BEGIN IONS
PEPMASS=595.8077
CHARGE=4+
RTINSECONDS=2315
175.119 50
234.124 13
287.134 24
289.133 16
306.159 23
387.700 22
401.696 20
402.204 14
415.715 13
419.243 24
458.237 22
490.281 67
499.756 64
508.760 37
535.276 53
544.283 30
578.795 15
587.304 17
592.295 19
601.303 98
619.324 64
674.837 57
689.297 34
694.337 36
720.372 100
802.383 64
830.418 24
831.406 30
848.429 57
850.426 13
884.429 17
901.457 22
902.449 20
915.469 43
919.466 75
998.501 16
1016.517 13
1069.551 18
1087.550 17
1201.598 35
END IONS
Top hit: N(+0.98)GLHHEILTANFLAQTEALMR (85%)
Formula: C104H166N30O32S; Calculated monoisotopic mass: 2379.2005 Da; Precursor error: +0.5 ppm; Intensity explained: 89%; Protein: Glucose-6-phosphate isomerase (M513_06373, A0A085M671); Species: Trichuris suis; Order taken from the database: N1-E6
Assigned peaks:
y1: 175.119
y2: 306.159
y3: 419.243
y4: 490.281
y5: 619.324
y6: 720.372
y7: 848.429
y8: 919.466
b6: 689.297
b7: 802.383
b7^2: 401.696
b8: 915.469
b8^2: 458.237
b9: 1016.517
b9^2: 508.760
b10: 1087.550
b10^2: 544.283
b11: 1201.598
b11^2: 601.303
b12^2: 674.837
y2-NH3: 289.133
y7-H2O: 830.418
y7-NH3: 831.406
y7-H2O^2: 415.715
y8-H2O: 901.457
y8-NH3: 902.449
b9-H2O: 998.501
b9-H2O^2: 499.756
b10-H2O: 1069.551
b10-H2O^2: 535.276
b11-H2O^2: 592.295
TAN internal: 287.134

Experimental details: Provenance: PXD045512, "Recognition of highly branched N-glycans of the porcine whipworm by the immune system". The material is from Trichuris suis. Proteins were subjected to digestion with trypsin. Instrument: Q Exactive.